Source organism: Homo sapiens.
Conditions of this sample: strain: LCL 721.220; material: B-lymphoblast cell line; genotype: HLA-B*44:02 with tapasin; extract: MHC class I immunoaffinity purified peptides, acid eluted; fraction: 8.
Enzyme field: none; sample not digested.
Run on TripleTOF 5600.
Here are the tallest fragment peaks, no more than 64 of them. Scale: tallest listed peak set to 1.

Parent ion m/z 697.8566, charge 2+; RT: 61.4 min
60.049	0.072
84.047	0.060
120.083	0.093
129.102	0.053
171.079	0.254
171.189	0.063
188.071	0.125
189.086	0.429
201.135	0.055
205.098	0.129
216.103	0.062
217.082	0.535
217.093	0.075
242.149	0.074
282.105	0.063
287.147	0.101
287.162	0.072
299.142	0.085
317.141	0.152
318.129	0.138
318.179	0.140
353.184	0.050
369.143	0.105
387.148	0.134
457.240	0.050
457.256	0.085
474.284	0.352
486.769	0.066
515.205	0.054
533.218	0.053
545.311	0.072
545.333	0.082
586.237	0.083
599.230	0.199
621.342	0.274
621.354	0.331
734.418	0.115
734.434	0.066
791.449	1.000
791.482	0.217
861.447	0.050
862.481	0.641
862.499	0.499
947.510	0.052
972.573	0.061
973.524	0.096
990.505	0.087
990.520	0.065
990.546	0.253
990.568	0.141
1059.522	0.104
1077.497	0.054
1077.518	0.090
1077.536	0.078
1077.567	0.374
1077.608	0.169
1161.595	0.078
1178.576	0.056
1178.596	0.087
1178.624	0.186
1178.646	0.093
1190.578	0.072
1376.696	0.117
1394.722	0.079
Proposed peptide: SETSQAGLFRLW
Confidence in the match: 99%
Modifications: none; Formula: C63H95N17O19; Calculated monoisotopic mass: 1393.6990 Da; Precursor error: -0.3 ppm; Intensity explained: 55%; Protein match: DNA polymerase epsilon catalytic subunit A (POLE, Q07864); Position in protein: 1337-1348; Taxon: Homo sapiens; Measured neutral mass: 1393.699 Da; Order taken from the database: S1-E2
Interpreted peaks:
791.449: y6
217.082: b2
862.499: y7
189.086: a2
1077.567: y9
474.284: y3
621.354: y4
990.546: y8
1178.624: y10
318.179: y2
318.129: b3
387.148: b4-H2O
205.098: y1
1059.522: b10-H2O
973.524: y8-NH3
120.083: immonium F
457.256: y3-NH3
586.237: b6-H2O
1077.536: b10
1161.595: y10-NH3
242.149: int. AGL
734.434: y5
515.205: b5-H2O
533.218: b5